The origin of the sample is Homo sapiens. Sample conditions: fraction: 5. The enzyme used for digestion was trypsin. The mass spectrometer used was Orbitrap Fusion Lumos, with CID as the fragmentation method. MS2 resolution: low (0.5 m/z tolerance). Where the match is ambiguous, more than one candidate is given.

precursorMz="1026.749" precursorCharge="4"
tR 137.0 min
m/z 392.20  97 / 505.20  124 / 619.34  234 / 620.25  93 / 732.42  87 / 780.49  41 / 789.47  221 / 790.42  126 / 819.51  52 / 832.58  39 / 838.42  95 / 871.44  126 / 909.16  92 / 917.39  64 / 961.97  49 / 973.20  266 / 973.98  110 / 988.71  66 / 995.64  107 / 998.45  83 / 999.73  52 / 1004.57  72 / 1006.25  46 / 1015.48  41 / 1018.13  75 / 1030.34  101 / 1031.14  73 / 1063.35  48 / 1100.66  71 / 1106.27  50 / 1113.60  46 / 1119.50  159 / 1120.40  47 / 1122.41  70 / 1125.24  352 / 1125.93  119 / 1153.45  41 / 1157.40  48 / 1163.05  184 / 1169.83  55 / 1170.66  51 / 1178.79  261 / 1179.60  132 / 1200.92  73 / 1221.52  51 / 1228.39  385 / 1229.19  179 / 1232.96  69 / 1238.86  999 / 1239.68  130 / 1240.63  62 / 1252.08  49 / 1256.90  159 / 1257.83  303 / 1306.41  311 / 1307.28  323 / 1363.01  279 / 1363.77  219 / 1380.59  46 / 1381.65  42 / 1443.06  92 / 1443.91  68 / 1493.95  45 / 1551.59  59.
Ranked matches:
#1 [+42.0106]-M[+15.9949]EATLEQHLEDTMK[+229.1629]NPSIVGVLC[+57.0215]TDSQGLNLGC[+57.0215]R: 90%
#2 [+42.0106]-MEATLEQHLEDTM[+15.9949]K[+229.1629]NPSIVGVLC[+57.0215]TDSQGLNLGC[+57.0215]R: 5%
Too few site-determining ions to place the modification firmly.
Modified residues: acetylation on the N-terminus, oxidation on M1, a TMT 6/10/11-plex tag on K14, carbamidomethylation on C23 and carbamidomethylation on C33
Calculated monoisotopic mass: 4102.9635 Da
Intensity explained: 43%
Bonds covered: 15 of 33
From protein: Ragulator complex protein LAMTOR5 (LAMTOR5, O43504)
Protein's organism: Homo sapiens
Neutral mass: 4102.967 Da
Stretches of unproven order: M1-H8, L9-K14, N15-I18, S26-Q27, G32-R34
Peaks accounted for, taking the likeliest candidate:
m/z 392.20  97 "y3" / 505.20  124 "y4" / 619.34  234 "y5" / 620.25  93 "y5 iso1" / 732.42  87 "y6" / 780.49  41 "none" / 789.47  221 "y7" / 790.42  126 "y7 iso1" / 819.51  52 "none" / 832.58  39 "none" / 838.42  95 "b20³⁺" / 871.44  126 "b21³⁺" / 909.16  92 "b22³⁺" / 917.39  64 "none" / 961.97  49 "none" / 973.20  266 "b14²⁺" / 973.98  110 "none" / 988.71  66 "none" / 995.64  107 "none" / 998.45  83 "b8" / 999.73  52 "none" / 1004.57  72 "y9" / 1006.25  46 "none" / 1015.48  41 "none" / 1018.13  75 "none" / 1030.34  101 "b15²⁺ or y26-H2O³⁺" / 1031.14  73 "none" / 1063.35  48 "none" / 1100.66  71 "none" / 1106.27  50 "none" / 1113.60  46 "none" / 1119.50  159 "y10" / 1120.40  47 "y10 iso1" / 1122.41  70 "none" / 1125.24  352 "none" / 1125.93  119 "none" / 1153.45  41 "none" / 1157.40  48 "none" / 1163.05  184 "none" / 1169.83  55 "none" / 1170.66  51 "none" / 1178.79  261 "b18²⁺" / 1179.60  132 "none" / 1200.92  73 "none" / 1221.52  51 "none" / 1228.39  385 "b19²⁺" / 1229.19  179 "none" / 1232.96  69 "none" / 1238.86  999 "none" / 1239.68  130 "none" / 1240.63  62 "none" / 1252.08  49 "none" / 1256.90  159 "b20²⁺" / 1257.83  303 "none" / 1306.41  311 "b21²⁺" / 1307.28  323 "none" / 1363.01  279 "b22²⁺" / 1363.77  219 "none" / 1380.59  46 "y12" / 1381.65  42 "y12 iso1" / 1443.06  92 "b23²⁺" / 1443.91  68 "none" / 1493.95  45 "none" / 1551.59  59 "none".